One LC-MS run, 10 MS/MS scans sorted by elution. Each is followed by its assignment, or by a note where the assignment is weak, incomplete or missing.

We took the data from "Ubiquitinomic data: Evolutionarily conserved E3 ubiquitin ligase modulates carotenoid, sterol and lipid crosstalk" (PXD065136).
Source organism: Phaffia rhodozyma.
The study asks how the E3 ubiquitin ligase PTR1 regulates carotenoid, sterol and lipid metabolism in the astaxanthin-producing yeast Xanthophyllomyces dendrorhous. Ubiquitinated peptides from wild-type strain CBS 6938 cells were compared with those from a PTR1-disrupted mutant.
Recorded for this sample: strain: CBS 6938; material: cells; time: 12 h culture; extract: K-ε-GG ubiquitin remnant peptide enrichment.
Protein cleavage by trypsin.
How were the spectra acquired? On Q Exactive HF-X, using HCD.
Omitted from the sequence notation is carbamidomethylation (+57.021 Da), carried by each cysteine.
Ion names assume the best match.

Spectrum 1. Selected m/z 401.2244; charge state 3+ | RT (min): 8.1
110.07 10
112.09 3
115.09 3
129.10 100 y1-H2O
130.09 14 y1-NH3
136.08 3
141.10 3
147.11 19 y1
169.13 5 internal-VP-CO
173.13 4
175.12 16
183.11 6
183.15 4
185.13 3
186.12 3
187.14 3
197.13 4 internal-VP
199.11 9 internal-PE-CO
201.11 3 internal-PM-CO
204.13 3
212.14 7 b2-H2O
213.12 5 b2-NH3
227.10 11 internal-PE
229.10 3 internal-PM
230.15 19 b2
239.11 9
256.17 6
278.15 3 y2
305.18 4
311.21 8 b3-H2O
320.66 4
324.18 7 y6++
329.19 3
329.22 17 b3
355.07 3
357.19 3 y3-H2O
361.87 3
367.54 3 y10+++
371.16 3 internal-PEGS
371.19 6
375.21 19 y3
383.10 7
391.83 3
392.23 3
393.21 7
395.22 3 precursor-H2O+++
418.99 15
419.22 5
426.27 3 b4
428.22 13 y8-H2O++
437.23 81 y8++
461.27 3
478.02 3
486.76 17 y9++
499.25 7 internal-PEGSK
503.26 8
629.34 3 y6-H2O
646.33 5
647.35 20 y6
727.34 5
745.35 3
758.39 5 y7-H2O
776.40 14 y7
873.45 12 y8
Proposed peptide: TKVPEGSKPMK, secure, 99%
Formula: C52H92N14O16S

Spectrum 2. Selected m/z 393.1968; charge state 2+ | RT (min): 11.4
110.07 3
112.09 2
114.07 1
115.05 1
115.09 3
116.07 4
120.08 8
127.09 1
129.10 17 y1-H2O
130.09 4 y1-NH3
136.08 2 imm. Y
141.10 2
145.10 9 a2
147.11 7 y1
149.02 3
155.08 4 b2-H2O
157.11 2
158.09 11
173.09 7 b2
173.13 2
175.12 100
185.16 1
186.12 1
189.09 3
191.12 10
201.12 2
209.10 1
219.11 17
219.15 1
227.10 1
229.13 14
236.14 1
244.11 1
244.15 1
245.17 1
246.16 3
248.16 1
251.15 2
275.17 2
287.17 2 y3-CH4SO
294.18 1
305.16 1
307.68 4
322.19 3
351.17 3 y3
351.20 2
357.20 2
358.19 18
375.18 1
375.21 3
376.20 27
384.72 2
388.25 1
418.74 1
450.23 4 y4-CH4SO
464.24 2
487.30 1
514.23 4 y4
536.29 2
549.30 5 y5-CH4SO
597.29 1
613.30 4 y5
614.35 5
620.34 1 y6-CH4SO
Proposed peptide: TAVYGM[Oxidation]K, probable, 90%
Formula: C34H56N8O11S

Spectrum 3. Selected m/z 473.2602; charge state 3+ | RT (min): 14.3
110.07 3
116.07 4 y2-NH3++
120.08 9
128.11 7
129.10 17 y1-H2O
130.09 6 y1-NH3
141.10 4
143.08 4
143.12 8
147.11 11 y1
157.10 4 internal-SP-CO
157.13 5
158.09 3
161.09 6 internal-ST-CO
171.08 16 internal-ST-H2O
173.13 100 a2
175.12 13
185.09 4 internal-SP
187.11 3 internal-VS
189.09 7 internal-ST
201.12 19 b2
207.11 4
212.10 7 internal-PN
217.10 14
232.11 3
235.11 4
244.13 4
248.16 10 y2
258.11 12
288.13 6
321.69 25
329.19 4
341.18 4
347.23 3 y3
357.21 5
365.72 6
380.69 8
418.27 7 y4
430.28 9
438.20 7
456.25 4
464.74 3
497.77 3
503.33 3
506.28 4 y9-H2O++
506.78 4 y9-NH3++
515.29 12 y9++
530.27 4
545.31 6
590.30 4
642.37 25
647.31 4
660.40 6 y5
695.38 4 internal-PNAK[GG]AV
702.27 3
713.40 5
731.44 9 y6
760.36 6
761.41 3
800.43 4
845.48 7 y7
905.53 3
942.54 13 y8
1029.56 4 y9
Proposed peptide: TVSTSPNAK[GG]AVTK, secure, 99%
Formula: C59H104N18O22

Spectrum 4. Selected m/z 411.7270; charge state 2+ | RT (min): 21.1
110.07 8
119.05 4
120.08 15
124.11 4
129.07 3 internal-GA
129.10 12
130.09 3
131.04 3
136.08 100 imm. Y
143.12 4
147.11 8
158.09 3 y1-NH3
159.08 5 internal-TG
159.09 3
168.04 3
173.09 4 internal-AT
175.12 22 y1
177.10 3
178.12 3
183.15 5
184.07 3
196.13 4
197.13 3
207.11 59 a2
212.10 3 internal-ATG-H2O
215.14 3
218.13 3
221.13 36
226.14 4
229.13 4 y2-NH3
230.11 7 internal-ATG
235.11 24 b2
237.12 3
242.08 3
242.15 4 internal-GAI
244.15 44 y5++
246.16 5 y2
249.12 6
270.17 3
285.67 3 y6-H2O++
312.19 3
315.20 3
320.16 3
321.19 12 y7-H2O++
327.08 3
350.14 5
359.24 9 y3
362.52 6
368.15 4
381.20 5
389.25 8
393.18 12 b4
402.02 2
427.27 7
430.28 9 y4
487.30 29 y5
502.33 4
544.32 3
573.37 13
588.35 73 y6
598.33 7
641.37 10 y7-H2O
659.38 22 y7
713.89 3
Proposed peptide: YATGAIAR, secure, 99%
Formula: C36H59N11O11

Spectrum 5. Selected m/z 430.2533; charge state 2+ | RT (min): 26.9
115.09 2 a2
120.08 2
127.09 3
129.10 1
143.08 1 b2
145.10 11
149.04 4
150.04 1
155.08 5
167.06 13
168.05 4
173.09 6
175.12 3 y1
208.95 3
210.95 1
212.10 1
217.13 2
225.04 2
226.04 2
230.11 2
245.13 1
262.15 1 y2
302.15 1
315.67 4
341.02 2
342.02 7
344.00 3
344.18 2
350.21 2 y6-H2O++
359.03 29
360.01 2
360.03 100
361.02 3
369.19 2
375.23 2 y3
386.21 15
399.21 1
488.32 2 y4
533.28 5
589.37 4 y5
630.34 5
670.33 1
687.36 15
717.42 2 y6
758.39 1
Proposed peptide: AAQTILSR, probable, 90%
Formula: C36H66N12O12
Likely also present: TAGPFPNR/2 at m/z 430.22, with b2 173.09, b3 230.11, y3 386.21, y4 533.28, y5 630.34, y6 687.36, y7 758.39

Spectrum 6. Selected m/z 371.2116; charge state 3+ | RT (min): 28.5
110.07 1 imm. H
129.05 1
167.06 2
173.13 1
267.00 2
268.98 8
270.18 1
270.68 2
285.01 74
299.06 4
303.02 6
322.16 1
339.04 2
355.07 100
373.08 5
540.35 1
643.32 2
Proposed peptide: GLAHGTSSIIR, uncertain, 60%

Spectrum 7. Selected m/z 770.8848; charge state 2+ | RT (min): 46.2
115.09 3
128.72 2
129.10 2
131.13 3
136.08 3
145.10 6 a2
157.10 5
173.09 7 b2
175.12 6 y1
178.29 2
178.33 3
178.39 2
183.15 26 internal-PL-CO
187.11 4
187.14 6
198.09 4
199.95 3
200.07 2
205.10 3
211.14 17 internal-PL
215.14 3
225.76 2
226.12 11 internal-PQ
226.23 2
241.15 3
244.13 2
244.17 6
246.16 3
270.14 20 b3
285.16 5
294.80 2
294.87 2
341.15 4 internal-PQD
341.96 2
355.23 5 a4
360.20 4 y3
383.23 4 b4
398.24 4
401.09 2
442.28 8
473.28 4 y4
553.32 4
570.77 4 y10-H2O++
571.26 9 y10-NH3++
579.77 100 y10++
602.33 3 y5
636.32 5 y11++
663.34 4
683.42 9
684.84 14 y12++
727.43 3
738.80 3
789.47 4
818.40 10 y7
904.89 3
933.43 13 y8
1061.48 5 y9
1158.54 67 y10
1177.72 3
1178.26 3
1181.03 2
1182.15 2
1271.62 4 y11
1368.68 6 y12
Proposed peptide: TAPLPQDSEELGQR, secure, 99%
Formula: C64H105N19O25

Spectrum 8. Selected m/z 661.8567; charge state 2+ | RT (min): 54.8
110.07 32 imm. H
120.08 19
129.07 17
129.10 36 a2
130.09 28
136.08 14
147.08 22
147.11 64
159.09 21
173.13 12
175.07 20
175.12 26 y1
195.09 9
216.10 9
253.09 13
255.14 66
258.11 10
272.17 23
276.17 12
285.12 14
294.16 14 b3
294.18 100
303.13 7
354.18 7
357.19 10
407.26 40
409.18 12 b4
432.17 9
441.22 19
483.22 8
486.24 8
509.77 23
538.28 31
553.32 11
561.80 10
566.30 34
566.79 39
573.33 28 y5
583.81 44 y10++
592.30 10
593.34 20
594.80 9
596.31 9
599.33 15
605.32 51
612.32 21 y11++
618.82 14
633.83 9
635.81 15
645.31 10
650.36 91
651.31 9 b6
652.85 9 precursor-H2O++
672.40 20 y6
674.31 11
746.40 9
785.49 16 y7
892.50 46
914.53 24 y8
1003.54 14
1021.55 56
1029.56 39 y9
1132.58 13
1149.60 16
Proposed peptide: VGHDELVGEVIR, secure, 99%
Formula: C57H95N17O19

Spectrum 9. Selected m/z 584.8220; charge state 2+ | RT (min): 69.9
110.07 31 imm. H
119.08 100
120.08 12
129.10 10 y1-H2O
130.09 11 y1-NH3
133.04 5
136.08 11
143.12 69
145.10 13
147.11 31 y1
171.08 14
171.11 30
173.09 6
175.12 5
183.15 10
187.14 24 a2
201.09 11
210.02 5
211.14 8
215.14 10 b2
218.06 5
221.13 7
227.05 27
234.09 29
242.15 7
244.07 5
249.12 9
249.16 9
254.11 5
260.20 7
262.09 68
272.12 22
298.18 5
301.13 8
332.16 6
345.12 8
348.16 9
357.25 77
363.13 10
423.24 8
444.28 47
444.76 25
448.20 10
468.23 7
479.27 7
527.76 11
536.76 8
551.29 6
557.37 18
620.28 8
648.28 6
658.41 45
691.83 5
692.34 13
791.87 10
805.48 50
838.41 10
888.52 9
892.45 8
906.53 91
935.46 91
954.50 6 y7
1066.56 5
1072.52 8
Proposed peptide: TLELIHEWK, favoured, 80%
Likely also present: TCTFTLSPIK/2 at m/z 584.31, with y2 260.20, b2 262.09, y3 357.25, b3 363.13, y4 444.28, y5 557.37, y6 658.41, y7 805.48, y8 906.53, y9 1066.56

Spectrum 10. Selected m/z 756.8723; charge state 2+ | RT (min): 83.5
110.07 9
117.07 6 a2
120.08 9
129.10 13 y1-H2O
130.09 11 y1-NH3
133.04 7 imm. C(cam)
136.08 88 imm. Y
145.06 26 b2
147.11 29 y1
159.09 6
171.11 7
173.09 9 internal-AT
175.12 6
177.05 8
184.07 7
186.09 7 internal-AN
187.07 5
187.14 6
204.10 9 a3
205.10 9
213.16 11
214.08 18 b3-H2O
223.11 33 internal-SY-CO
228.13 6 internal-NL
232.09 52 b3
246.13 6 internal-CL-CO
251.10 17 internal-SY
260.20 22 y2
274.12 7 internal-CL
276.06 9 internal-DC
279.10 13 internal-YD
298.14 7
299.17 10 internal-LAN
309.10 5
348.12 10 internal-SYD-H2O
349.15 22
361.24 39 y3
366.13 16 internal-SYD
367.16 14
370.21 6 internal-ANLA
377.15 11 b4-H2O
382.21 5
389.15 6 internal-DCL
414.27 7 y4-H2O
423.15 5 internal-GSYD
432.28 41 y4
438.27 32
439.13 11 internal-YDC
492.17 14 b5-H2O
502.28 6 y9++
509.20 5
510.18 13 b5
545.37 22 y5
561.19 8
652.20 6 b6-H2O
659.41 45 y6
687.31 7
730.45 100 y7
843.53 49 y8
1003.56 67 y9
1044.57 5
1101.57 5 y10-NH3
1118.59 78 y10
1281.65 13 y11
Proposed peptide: SGSYDCLANLATLK, secure, 99%
Formula: C64H105N17O23S